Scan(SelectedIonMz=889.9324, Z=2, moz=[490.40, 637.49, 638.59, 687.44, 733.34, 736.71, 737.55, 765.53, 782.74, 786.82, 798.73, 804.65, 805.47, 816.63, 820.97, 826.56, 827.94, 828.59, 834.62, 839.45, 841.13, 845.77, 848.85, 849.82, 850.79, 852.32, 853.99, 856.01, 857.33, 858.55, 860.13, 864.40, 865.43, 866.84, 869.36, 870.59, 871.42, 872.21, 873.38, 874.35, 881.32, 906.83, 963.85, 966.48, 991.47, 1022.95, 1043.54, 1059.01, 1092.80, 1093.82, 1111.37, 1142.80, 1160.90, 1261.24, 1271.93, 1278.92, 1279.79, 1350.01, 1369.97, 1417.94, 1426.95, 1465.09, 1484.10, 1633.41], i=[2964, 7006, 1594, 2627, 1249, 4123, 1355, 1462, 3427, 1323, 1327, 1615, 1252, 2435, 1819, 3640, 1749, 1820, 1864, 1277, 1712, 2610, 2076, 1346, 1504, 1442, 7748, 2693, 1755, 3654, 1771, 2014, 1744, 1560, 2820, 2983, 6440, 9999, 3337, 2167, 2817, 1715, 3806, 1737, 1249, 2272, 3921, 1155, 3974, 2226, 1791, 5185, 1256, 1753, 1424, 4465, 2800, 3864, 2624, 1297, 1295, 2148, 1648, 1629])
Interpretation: SQVDAGEEGGLVFQSQK
Assignment confidence: very high, 99%
Modifications: none | Theoretical neutral mass: 1777.8483 Da | Precursor mass error: +1.1 ppm | Explained intensity: 40% | Backbone bonds with an ion: 11 of 16 | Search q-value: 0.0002 | Protein match: ER membrane protein complex subunit 1 (SELMODRAFT_165412, D8QUF2) | Position in protein: 610-626 | Species: Selaginella moellendorffii | Neutral mass: 1777.850 Da
Annotation: [(490.40, "y4"), (637.49, "y5"), (638.59, "y5 13C"), (687.44, "b7"), (733.34, "y14++"), (736.71, "y6"), (737.55, "y6 13C"), (782.74, "y15++"), (816.63, "b8"), (881.32, "parent-H2O++"), (906.83, "y8"), (963.85, "y9"), (1043.54, "b11"), (1092.80, "y10"), (1093.82, "y10 13C"), (1142.80, "b12"), (1271.93, "b13-H2O"), (1278.92, "y12"), (1279.79, "y12 13C"), (1350.01, "y13"), (1417.94, "b14"), (1465.09, "y14")]

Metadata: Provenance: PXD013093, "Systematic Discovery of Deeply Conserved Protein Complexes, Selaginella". The sample was obtained from Selaginella moellendorffii. The sample: run type: fraction series; material: green tissue; extract: native protein extract, size exclusion chromatography; fraction: SEC fraction 03. Proteins were proteolysed with trypsin. The spectra were recorded on Orbitrap Fusion Lumos. Fragments were measured at unit resolution, so match them within 0.5 m/z.